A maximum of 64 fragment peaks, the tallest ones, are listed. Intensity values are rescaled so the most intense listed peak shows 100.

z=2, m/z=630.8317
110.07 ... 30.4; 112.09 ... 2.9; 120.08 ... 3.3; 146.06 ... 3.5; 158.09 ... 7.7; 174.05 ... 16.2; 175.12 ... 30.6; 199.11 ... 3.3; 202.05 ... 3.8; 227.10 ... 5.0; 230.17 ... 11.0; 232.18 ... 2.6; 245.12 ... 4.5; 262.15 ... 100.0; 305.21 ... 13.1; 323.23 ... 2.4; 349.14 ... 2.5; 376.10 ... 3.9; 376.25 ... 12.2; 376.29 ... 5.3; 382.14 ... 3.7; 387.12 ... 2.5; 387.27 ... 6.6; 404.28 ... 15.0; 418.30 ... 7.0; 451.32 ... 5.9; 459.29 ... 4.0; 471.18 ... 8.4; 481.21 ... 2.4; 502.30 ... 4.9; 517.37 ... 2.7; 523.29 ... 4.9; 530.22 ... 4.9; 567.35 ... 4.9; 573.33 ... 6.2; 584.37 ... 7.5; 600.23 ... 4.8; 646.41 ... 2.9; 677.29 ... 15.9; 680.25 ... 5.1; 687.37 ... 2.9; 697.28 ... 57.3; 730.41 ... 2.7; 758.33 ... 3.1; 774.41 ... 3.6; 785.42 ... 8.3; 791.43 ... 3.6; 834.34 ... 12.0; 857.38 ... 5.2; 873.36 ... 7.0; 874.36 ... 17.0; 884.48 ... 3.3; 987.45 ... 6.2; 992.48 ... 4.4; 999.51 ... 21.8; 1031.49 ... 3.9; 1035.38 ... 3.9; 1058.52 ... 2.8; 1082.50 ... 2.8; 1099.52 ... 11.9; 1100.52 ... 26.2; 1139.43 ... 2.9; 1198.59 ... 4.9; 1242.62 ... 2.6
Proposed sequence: [TMTpro]-VYW[Dioxidation]VDSR (very likely, 90%)
Molecular formula: C51[13C]7H86N12[15N]2O17 | Theoretical neutral mass: 1259.6471 Da | Precursor error: +1.4 ppm | Bond coverage: 6 of 6 | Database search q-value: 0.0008 | Protein: Low-density lipoprotein receptor-related protein 2 (Lrp2, A2ARV4) | Protein positions: 570-576 | Neutral mass: 1259.649 Da | Order not fixed by the main ion series: none
Annotation: 112.09 imm(R-NH3), 158.09 y1-NH3+, 175.12 y1+, 245.12 y2-NH3+, 262.15 y2+, 305.21 intact tag, 376.29 a1+, 404.28 b1+, 481.21 internal YW[Dioxidation]V, 567.35 b2+, 677.29 y5-NH3+, 785.42 b3+, 857.38 y6+, 884.48 b4+, 999.51 b5+

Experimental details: The sample analysed here came from Mus musculus. Digestion of the proteins employed trypsin. The instrument in this experiment was Orbitrap Fusion Lumos.